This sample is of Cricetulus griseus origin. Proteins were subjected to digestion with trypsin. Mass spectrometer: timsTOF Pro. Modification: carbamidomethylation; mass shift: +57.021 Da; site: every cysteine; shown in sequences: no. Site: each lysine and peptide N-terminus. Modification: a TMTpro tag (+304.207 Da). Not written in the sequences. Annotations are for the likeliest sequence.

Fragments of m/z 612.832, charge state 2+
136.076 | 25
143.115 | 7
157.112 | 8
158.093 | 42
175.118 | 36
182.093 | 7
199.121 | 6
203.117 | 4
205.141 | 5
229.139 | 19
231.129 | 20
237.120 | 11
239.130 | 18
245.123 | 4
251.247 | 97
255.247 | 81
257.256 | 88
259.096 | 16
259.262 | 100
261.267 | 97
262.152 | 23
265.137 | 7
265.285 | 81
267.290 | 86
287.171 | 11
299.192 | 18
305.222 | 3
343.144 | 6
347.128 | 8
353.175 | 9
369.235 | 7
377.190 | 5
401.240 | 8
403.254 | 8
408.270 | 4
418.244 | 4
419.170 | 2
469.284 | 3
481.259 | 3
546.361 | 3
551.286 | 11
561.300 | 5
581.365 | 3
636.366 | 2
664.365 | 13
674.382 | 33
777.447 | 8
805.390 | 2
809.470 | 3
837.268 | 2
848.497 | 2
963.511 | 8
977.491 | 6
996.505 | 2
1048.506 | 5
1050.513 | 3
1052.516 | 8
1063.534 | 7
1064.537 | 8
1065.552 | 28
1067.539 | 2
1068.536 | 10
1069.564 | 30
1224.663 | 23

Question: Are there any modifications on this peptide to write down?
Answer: None.

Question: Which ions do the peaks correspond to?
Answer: {"y1": 175.118, "y2": 262.152, "y5": 561.300, "y6": 674.382, "b2": 551.286, "b3": 664.365, "b4": 777.447, "b5": 848.497, "b6": 963.511, "y1-NH3": 158.093, "y2-NH3": 245.123, "a3": 636.366, "prec": 1224.663}

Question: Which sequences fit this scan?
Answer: MDLLADSR
Certainty: secure, 98%
Other possibilities: none

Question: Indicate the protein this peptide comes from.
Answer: General vesicular transport factor p115 (Uso1, A0A9J7F096), residues 172 to 179; number of other genes with the same peptide: 2.

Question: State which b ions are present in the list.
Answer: b2, b3, b4, b5 and b6.